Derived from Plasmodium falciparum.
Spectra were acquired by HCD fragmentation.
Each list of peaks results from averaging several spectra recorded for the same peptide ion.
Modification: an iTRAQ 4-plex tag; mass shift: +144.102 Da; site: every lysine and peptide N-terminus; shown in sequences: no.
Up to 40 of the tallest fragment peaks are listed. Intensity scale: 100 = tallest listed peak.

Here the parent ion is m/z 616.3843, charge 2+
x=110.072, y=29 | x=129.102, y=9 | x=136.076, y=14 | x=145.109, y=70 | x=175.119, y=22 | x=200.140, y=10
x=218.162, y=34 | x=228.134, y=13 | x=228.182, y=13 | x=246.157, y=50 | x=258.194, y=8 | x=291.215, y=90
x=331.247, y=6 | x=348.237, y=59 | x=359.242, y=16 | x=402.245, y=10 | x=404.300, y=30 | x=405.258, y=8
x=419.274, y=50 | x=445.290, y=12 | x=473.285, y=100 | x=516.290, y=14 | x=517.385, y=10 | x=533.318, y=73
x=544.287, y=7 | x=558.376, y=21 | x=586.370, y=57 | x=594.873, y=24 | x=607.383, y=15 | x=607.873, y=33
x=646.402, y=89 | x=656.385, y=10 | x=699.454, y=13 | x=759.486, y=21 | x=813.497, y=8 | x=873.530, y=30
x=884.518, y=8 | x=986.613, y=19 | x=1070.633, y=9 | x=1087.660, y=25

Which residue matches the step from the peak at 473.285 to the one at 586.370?
The gap amounts to 113.085; the matching residue is leucine or isoleucine (L/I) at residue mass 113.084.

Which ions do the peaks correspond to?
[(291.22, "y1 +K"), (348.24, "y2 +G"), (419.27, "y3 +A"), (533.32, "y4 +N"), (646.40, "y5 +L"), (759.49, "y6 +I"), (873.53, "y7 +N"), (986.61, "y8 +I"), (246.16, "b1 +T"), (359.24, "b2 +I"), (473.29, "b3 +N"), (586.37, "b4 +I"), (699.45, "b5 +L"), (813.50, "b6 +N"), (402.25, "y3-NH3"), (516.29, "y4-NH3"), (218.16, "a1"), (331.25, "a2"), (445.29, "a3"), (558.38, "a4"), (607.38, "parent-H2O++"), (607.87, "parent-NH3++"), (200.14, "internal IN-CO"), (228.13, "internal IN"), (145.11, "intact tag")]

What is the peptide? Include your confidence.
TINILNAGK [0.99]

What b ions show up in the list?
b1, b2, b3, b4, b5 and b6.

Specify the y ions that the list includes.
y1, y2, y3, y4, y5, y6, y7 and y8.

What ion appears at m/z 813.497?
The signal at m/z 813.497 corresponds to b6, namely the first 6 residues (TINILN), charge 1+.